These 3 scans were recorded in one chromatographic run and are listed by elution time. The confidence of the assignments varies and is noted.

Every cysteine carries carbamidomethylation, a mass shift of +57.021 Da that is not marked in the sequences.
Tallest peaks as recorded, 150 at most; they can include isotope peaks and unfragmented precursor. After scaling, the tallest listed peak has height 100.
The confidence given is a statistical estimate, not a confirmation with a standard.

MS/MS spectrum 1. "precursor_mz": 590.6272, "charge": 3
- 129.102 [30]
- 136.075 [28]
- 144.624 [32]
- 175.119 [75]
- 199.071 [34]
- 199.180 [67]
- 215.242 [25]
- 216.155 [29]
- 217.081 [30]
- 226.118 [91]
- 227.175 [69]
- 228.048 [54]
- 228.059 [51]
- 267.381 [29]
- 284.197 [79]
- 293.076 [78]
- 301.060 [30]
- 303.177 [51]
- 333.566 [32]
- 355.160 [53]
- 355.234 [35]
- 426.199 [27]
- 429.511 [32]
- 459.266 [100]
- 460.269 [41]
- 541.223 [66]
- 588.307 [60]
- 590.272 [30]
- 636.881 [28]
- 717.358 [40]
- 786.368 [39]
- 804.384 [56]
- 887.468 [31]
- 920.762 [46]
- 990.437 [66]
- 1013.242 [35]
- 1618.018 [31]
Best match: LLGAPQEADASEEGVQR (confidence 0.99)
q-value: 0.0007 | Organism: Rattus norvegicus | Observed mass: 1768.860 Da
Peaks accounted for: y1 at 175.119, int SE-H2O at 199.071, a2 at 199.180, int SE at 217.081, int PQ at 226.118, b2 at 227.175, b3 at 284.197, y2 at 303.177, int PQE at 355.160, b4 at 355.234, int APQE at 426.199, y4 at 459.266, y4 M+1 at 460.269, int PQEAD at 541.223, y5 at 588.307, y6 at 717.358, y7-H2O at 786.368, y7 at 804.384

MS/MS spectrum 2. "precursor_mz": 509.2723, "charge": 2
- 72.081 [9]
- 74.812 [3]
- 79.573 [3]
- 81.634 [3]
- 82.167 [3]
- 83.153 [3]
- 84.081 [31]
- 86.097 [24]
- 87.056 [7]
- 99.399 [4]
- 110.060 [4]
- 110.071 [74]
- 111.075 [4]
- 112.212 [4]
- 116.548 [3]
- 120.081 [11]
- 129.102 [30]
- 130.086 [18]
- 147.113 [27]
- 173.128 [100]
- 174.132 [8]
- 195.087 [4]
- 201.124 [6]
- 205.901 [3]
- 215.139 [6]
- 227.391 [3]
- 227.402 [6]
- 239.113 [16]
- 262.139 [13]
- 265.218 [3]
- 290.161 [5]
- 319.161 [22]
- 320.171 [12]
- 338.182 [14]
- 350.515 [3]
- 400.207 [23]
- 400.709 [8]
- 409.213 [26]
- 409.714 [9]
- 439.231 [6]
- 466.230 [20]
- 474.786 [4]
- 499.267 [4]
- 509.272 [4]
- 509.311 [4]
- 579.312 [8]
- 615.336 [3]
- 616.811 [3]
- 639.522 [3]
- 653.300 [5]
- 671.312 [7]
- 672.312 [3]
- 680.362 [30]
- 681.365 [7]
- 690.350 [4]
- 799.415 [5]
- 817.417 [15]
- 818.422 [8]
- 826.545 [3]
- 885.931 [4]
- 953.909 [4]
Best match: SIHTLFGDK (confidence 0.50) / SLHTLFGDK (confidence 0.50)
Observed mass: 1016.530 Da
Peaks accounted for for the first candidate: imm. K-NH3 at 84.081, imm. L/I at 86.097, imm. H at 110.071, imm. H M+1 at 111.075, imm. F at 120.081, y1-H2O at 129.102, y1-NH3 at 130.086, y1 at 147.113, a2 at 173.128, a2 M+1 at 174.132, b2 at 201.124, int TL at 215.139, int HT at 239.113, y2 at 262.139, y5++ at 290.161, y3 at 319.161, b3-H2O at 320.171, b3 at 338.182, y7-H2O++ at 400.207, y7-H2O++ M+1 at 400.709, y7++ at 409.213, y7++ M+1 at 409.714, b4 at 439.231, y4 at 466.230, int HTLF at 499.267, parent++ at 509.272, y5 at 579.312, y6 at 680.362, y6 M+1 at 681.365, y7-H2O at 799.415, y7 at 817.417, y7 M+1 at 818.422

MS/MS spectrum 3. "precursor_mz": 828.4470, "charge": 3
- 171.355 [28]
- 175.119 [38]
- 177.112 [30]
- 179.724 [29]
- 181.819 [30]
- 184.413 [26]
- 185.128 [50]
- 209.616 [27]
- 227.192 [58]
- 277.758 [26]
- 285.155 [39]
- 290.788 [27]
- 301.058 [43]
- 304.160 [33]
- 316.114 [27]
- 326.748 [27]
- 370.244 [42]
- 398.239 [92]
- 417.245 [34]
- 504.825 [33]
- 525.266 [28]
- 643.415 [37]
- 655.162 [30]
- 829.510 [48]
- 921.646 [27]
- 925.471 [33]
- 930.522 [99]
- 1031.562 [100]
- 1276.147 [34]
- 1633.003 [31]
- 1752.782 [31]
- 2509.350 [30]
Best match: AIGGVISSPELAEDLTGTEILLER (confidence 0.90)
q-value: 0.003 | Organism: Rattus norvegicus | Observed mass: 2482.319 Da
Peaks accounted for: y1 at 175.119, b2 at 185.128, y2 at 304.160, int AED at 316.114, a5 at 370.244, b5 at 398.239, y3 at 417.245, y5 at 643.415, y8 at 930.522, y9 at 1031.562

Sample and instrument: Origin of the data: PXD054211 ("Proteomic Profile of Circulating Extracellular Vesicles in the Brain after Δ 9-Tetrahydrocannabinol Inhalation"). The sample derives from Rattus norvegicus. The study asks whether inhaled delta-9-tetrahydrocannabinol (THC) changes the protein cargo of extracellular vesicles circulating in rat cerebrospinal fluid. Male and female rats received acute (single 1 h session) or chronic (14 days) aerosolized THC or vehicle; CSF from 3 rats of the same sex and treatment was pooled per sample and EVs were analysed by label-free proteomics. CSF EVs isolated by size-exclusion columns, lysed in RIPA, chloroform/methanol precipitated, reduced, alkylated, trypsin digested, C18 desalted; nanoLC-MS/MS on Q Exactive HF-X with HCD, label-free quantitation, triplicate injections. Sample conditions: strain: Wistar; material: cerebrospinal fluid extracellular vesicles; extract: size-exclusion EV isolation, RIPA lysis, tryptic digest. Protease: trypsin. Measurements were performed with Q Exactive HF-X as the instrument.